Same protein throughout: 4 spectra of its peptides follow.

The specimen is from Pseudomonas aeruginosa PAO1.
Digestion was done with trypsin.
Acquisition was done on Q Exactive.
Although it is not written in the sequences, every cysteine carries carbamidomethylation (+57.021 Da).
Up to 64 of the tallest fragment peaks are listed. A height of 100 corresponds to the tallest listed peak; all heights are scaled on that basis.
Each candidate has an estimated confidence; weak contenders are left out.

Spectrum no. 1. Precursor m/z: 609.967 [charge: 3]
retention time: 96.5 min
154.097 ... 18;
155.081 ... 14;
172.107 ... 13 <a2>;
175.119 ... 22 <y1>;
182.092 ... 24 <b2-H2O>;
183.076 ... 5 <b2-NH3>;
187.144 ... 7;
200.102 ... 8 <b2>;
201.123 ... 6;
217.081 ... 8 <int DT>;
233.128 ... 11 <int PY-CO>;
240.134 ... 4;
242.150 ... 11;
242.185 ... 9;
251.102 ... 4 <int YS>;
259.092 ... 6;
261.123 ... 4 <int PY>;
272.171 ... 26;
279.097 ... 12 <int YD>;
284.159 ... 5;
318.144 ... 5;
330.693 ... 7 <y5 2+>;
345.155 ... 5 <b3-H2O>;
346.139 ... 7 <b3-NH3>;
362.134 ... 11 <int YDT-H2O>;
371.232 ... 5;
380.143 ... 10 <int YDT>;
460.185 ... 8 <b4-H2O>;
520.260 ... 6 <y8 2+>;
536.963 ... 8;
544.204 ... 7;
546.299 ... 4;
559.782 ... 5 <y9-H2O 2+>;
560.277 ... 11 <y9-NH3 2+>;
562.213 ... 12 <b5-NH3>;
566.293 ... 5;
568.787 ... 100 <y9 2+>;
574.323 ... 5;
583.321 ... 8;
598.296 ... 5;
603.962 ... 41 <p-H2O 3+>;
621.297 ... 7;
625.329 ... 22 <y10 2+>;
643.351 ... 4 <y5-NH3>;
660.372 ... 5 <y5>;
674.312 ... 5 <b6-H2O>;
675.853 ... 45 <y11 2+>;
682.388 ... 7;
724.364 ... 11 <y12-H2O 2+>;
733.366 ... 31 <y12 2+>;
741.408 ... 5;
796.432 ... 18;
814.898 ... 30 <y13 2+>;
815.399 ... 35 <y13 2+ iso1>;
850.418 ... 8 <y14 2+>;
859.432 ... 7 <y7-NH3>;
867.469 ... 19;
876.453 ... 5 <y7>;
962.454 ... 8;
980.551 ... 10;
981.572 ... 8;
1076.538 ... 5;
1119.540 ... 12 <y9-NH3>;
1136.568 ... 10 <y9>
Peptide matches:
  QAYDTLPYSESEIRR - very strong, 99%

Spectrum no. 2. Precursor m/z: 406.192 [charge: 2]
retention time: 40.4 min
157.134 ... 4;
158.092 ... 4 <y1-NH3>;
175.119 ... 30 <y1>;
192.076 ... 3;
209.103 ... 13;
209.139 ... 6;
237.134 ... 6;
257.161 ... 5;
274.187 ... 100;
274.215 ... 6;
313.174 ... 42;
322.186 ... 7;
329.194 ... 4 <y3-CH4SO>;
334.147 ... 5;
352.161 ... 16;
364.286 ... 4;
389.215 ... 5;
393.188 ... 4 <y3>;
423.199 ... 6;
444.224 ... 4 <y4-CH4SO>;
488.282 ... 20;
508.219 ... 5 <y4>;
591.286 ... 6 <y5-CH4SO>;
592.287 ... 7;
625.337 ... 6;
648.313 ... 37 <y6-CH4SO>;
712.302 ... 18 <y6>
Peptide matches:
  VGFDM[+15.9949]AR - very strong, 99%

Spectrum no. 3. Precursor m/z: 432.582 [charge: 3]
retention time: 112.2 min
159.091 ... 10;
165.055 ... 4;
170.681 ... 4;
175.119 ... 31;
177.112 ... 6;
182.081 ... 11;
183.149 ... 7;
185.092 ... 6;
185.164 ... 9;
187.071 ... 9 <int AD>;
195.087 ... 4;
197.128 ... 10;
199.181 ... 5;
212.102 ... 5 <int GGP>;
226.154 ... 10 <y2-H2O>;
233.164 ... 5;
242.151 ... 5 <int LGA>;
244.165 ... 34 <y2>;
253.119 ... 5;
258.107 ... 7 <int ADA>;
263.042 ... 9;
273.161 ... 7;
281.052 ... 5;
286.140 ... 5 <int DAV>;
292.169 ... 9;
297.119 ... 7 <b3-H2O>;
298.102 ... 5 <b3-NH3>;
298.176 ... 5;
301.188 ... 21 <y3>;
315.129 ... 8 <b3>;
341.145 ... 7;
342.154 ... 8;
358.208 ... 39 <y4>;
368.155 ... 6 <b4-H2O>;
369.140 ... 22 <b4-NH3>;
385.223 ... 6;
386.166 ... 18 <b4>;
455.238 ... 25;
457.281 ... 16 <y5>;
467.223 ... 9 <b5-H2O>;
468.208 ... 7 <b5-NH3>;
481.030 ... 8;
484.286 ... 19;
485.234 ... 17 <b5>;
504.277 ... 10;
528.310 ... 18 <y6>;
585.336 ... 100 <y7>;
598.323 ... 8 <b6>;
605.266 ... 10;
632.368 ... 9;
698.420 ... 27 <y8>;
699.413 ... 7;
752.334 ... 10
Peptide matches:
  QADAVLLGAVGGPK - very strong, 99%

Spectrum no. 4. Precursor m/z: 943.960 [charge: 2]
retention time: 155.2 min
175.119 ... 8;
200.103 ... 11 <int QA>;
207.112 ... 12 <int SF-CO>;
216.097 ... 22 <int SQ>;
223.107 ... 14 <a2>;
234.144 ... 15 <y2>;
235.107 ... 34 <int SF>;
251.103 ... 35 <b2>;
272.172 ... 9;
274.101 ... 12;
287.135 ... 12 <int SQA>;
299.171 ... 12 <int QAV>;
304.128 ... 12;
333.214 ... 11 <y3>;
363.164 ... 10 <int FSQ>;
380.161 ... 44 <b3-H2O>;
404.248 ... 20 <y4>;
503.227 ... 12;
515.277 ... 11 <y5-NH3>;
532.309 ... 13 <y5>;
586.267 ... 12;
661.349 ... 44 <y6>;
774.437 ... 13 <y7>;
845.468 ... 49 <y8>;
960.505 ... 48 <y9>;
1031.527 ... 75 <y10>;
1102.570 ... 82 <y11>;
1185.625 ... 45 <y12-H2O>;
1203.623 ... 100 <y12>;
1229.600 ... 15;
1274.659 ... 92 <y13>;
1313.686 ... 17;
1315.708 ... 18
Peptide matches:
  YSFSQATAADAIEQAVSK - very strong, 99%

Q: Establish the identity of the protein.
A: 3-isopropylmalate dehydrogenase (leuB, Q51375).

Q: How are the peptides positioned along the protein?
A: QADAVLLGAVGGPK (65-78), QAYDTLPYSESEIRR (157-171), VGFDMAR (175-181), YSFSQATAADAIEQAVSK (308-325).

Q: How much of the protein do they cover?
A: They cover 54 of 360 residues (15%).